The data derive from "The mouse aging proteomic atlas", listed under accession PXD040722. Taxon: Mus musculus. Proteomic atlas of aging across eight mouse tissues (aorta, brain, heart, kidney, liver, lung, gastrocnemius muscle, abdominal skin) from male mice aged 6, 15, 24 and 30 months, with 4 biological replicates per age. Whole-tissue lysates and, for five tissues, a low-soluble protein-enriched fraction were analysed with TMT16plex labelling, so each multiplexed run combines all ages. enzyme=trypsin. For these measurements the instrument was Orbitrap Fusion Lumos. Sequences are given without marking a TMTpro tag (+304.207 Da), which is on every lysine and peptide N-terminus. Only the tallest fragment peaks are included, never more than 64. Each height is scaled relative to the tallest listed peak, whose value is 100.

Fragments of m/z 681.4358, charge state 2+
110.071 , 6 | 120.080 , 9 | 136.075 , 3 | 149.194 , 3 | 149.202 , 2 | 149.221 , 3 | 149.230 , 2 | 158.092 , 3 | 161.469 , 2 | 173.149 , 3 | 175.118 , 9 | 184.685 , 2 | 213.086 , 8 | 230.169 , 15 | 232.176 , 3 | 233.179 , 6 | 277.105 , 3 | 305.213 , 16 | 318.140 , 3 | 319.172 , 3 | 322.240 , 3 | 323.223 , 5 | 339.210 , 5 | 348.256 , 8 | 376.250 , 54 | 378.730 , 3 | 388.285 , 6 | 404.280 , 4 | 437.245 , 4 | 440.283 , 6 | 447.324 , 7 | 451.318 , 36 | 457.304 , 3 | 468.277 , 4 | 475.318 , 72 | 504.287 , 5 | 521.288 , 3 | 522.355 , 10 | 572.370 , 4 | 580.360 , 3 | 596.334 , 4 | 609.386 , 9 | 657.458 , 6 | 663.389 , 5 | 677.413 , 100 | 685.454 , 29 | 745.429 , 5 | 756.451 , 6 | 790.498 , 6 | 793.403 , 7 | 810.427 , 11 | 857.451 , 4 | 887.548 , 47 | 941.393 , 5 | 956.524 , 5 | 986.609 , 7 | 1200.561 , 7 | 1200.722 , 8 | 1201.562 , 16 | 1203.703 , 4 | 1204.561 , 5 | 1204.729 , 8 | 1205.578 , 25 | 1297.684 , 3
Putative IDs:
  AVPIPEK, probability 99%
Modifications: only the fixed ones; Theoretical neutral mass: 1360.8575 Da; Precursor mass error: -0.4 ppm; Bonds covered: 6 of 6; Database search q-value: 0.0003; Source protein: PRKR-interacting protein 1 (Prkrip1, Q9CWV6); Location: 45-51; Observed mass: 1360.857 Da
Annotation:
305.213: intact tag
348.256: a1
376.250: b1
447.324: a2
451.318: y1
457.304: b2-H2O
475.318: b2
572.370: b3
580.360: y2
657.458: a4
677.413: y3
685.454: b4
790.498: y4
887.548: y5
986.609: y6